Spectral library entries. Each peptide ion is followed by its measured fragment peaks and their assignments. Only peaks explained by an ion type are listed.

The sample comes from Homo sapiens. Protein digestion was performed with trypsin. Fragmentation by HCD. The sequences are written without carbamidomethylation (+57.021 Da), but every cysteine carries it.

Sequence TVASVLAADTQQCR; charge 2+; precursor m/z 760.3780
101.071 <17> immonium Q
173.128 <71> a2
175.118 <37> y1
201.123 <65> b2
240.134 <32> VAS-H2O internal
258.145 <10> VAS internal
272.159 <18> b3
335.149 <12> y2
341.181 <50> b4-H2O
359.192 <12> b4
440.250 <20> b5-H2O
553.333 <10> b6-H2O
692.312 <46> y5
807.339 <40> y6
878.377 <75> y7
949.415 <93> y8
1062.497 <100> y9
1161.562 <18> y10
1248.596 <18> y11
1319.641 <26> y12
Reliability: almost certain, 99%

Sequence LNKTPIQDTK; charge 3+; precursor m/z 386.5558
129.102 <100> y1-H2O
130.086 <21> y1-NH3
147.113 <36> y1
183.149 <22> PI-CO internal
211.145 <9> PI internal
230.150 <14> y2-H2O
243.145 <33> NK internal
248.161 <79> y2
339.203 <11> b3-NH3
344.192 <17> NKT internal
345.142 <9> QDT internal
356.231 <10> b3
363.188 <18> y3
440.252 <10> b4-NH3
454.229 <22> PIQD internal
457.277 <17> b4
473.236 <23> y4-H2O
474.219 <30> y4-NH3
491.246 <35> y4
554.332 <9> b5
555.276 <15> PIQDT internal
604.330 <16> y5
683.375 <9> y6-H2O
701.383 <63> y6
802.431 <29> y7
Reliability: almost certain, 99%

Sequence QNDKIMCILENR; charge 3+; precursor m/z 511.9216
101.071 <23> a1
102.055 <11> immonium E
104.053 <30> immonium M
133.043 <32> immonium C(cam)
175.119 <25> y1
272.136 <10> y2-NH3
289.161 <42> y2
418.203 <56> y3
505.921 <13> precursor-H2O+++
506.251 <16> precursor-NH3+++
531.288 <100> y4
582.290 <21> b5-NH3
644.373 <37> y5
713.325 <16> b6-NH3
804.402 <30> y6
873.353 <9> b7-NH3
935.440 <14> y7
Reliability: almost certain, 99%

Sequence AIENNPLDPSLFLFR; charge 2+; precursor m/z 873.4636
102.055 <3> immonium E
120.081 <16> immonium F
157.134 <18> a2
175.118 <10> y1
183.148 <11> PL-CO internal
185.128 <19> b2
211.143 <3> PL internal
226.082 <4> EN-H2O internal
244.091 <5> EN internal
326.170 <10> PLD internal
435.273 <3> y3
525.229 <10> b5-NH3
542.253 <3> b5
582.338 <3> y4
695.423 <3> y5
879.506 <100> y7
994.526 <15> y8
1107.618 <3> y9
1204.670 <44> y10
1318.703 <9> y11
Reliability: almost certain, 99%

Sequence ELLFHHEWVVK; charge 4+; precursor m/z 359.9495
102.056 <23> a1
110.072 <56> immonium H
120.081 <80> immonium F
129.103 <68> y1-H2O
130.087 <69> y1-NH3
147.113 <100> y1
159.092 <64> immonium W
215.139 <10> a2
228.171 <8> y2-H2O
246.182 <56> y2
257.140 <9> FH-CO internal
267.109 <10> HE internal
275.125 <17> HH internal
285.135 <32> FH internal
345.252 <14> y3
398.886 <12> y9+++
399.221 <18> y6++
422.195 <11> FHH internal
467.750 <39> y7++
531.331 <8> y4
541.283 <23> y8++
797.432 <20> y6
888.438 <9> b7-H2O
Reliability: almost certain, 99%